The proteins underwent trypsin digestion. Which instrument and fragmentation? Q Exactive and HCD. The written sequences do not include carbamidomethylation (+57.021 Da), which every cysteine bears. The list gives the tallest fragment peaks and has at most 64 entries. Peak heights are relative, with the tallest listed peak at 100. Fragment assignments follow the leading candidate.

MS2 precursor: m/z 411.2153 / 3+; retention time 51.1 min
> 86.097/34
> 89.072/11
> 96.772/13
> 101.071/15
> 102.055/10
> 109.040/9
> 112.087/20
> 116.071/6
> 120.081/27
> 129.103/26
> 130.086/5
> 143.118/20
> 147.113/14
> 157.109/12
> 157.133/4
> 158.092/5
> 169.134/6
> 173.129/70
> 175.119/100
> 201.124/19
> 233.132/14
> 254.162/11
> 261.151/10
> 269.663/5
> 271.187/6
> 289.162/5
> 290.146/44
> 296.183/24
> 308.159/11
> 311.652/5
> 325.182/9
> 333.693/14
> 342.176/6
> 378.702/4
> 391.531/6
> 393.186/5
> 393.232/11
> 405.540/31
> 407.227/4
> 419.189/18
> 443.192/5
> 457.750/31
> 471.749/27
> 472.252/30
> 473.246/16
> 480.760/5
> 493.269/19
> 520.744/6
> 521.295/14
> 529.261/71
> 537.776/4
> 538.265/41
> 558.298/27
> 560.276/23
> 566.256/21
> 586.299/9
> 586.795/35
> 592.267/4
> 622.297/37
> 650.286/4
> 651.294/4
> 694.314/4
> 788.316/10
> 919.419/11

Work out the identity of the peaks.
175.12 y1 +R; 290.15 y2 +D; 419.19 y3 +E; 566.26 y4 +F; 694.31 y5 +Q; 919.42 y7 +PQ; 538.27 y8 2+ +R; 157.11 b2 2+ +RR; 269.66 b4 2+ +PQ; 333.69 b5 2+ +Q; 407.23 b6 2+ +F; 471.75 b7 2+ +E; 529.26 b8 2+ +D; 158.09 y1-NH3; 296.18 b2-NH3; 393.23 b3-NH3; 521.30 b4-NH3; 261.15 b4-NH3 2+; 325.18 b5-NH3 2+; 520.74 b8-NH3 2+; 405.54 precursor-NH3 3+; 254.16 int RP; 101.07 Q immonium; 102.06 E immonium; 112.09 R-NH3 immonium; 120.08 F immonium; 472.25 b7 2+ iso1

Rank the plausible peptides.
  RRPQQFEDR, almost certain, 99%

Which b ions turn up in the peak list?
b2, b4, b5, b6, b7 and b8.

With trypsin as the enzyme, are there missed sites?
Total missed: 1 (after R1).

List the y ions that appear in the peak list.
y1, y2, y3, y4, y5, y7 and y8.